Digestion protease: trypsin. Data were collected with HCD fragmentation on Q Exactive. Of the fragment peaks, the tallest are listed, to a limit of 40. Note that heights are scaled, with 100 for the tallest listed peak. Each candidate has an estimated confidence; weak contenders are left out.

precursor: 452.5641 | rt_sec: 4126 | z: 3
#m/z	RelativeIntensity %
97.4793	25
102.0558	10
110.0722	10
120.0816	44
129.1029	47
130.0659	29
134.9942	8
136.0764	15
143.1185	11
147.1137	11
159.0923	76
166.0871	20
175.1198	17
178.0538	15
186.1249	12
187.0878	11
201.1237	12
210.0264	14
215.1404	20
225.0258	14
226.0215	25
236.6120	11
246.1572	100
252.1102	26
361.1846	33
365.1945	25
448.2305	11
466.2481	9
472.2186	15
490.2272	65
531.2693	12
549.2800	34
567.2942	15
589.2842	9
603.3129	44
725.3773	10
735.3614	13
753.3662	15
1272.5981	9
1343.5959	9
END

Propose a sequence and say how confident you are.
1. NHLTTWLEDAR	99%

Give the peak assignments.
102.06 -> immonium E, 110.07 -> immonium H, 159.09 -> immonium W, 175.12 -> y1, 215.14 -> int LT, 236.61 -> y4-H2O++, 246.16 -> y2, 252.11 -> b2, 361.18 -> y3, 365.19 -> b3, 448.23 -> b4-H2O, 466.25 -> b4, 472.22 -> y4-H2O, 490.23 -> y4, 549.28 -> b5-H2O, 567.29 -> b5, 603.31 -> y5, 725.38 -> a6, 735.36 -> b6-H2O, 753.37 -> b6

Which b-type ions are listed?
b2, b3, b4, b5 and b6.